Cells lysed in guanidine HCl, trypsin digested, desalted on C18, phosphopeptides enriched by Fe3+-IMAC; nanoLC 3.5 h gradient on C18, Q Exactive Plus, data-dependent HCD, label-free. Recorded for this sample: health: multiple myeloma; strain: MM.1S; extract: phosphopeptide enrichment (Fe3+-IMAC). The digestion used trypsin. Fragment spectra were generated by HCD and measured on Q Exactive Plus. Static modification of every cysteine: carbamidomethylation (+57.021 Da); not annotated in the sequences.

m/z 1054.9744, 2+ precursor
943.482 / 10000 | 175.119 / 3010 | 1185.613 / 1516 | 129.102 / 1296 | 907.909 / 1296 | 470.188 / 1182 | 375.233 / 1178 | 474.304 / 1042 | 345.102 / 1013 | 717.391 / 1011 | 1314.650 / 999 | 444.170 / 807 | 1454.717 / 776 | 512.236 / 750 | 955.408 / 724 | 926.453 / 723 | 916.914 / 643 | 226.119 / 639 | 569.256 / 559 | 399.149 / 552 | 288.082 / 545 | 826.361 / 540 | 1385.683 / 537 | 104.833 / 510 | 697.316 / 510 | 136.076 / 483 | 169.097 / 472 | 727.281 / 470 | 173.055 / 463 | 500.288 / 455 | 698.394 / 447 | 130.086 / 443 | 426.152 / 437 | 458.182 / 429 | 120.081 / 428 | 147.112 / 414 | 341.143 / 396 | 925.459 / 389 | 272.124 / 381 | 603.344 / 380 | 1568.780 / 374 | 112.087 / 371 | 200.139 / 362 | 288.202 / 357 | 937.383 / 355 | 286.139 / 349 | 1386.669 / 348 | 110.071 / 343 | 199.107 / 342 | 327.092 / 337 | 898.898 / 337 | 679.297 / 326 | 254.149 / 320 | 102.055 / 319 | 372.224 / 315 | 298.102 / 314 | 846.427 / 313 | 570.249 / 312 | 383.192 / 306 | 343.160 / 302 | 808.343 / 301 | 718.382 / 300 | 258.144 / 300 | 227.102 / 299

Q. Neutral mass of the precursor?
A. That works out to 2107.934 Da: (m/z − 1.00728) × 2.

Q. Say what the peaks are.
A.
  175.119 y_1 +R
  288.202 y_2 +L
  375.233 y_3 +S
  474.304 y_4 +V
  603.344 y_5 +E
  717.391 y_6 +N
  846.427 y_7 +E
  943.482 y_8 +P
  1185.613 y_10 +EI
  1314.650 y_11 +E
  1385.683 y_12 +A
  272.124 b_3 +VGD
  444.170 b_5 +GD
  926.453 y_8-NH3
  1454.717 y_13-H3PO4
  697.316 b_8-H3PO4
  826.361 b_9-H3PO4
  955.408 b_10-H3PO4
  129.102 a_2
  173.055 int(GD)
  199.107 int(PE-CO)
  227.102 int(PE)
  286.139 int(GDL)
  288.082 int(DGD)
  341.143 int(PEN)
  343.160 int(NEV)
  345.102 int(GDGD)
  470.188 int(PENE)
  569.256 int(PENEV)
  102.055 imm. E
  112.087 imm. R-NH3

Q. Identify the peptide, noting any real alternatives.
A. VGDGDLS[+79.9663]AEEIPENEVSLR
Conf.: almost certain, 99%

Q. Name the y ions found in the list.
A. y1, y2, y3, y4, y5, y6, y7, y8, y10, y11 and y12.

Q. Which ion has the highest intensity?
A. For m/z 943.482, the assignment is y_8: the last 8 residues (PENEVSLR), charge 1+.

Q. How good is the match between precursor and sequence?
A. By calculation the m/z is 1054.9728, which means an error of +1.5 ppm.

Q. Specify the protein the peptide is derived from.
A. Ribosomal RNA processing protein 1 homolog B (RRP1B, Q14684), residues 239 to 257.